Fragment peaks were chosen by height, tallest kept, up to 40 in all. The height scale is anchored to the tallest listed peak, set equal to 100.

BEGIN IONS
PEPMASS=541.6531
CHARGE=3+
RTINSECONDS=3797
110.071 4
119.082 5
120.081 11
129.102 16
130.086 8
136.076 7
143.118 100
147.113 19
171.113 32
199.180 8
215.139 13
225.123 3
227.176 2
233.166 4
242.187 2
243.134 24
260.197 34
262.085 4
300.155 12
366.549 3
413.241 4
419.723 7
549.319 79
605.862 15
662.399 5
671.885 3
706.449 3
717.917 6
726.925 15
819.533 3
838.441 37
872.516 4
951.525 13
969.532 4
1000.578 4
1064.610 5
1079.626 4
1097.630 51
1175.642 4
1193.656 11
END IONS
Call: GIELIPQVRIEDLK
Conf.: 0.99
Modified residues: none; Chemical formula: C73H127N19O22; Precursor error: -1.7 ppm; Share of listed intensity explained: 78%; Cleavages seen: 8 of 13; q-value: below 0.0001; Measured neutral mass: 1621.937 Da
Explained peaks: y1-H2O = 129.102, y1-NH3 = 130.086, a2 = 143.118, y1 = 147.113, b2 = 171.113, internal LI-CO = 199.180, internal IE-CO = 215.139, internal IE-H2O = 225.123, internal LI = 227.176, y2-H2O = 242.187, internal IE = 243.134, y2 = 260.197, b3 = 300.155, b4 = 413.241, y9++ = 549.319, y10++ = 605.862, y11++ = 662.399, y12-H2O++ = 717.917, y12++ = 726.925, y7 = 872.516, y8 = 1000.578, y9-H2O = 1079.626, y9 = 1097.630

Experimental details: The study's record names Homo sapiens and Mus musculus. Experimental condition: strain: C57BL/6; material: cerebellum; genotype: Sacs knockout; extract: whole tissue lysate (8 M urea); method: Orbitrap Exploris 480. The digest was prepared with trypsin. Spectra were acquired by HCD fragmentation.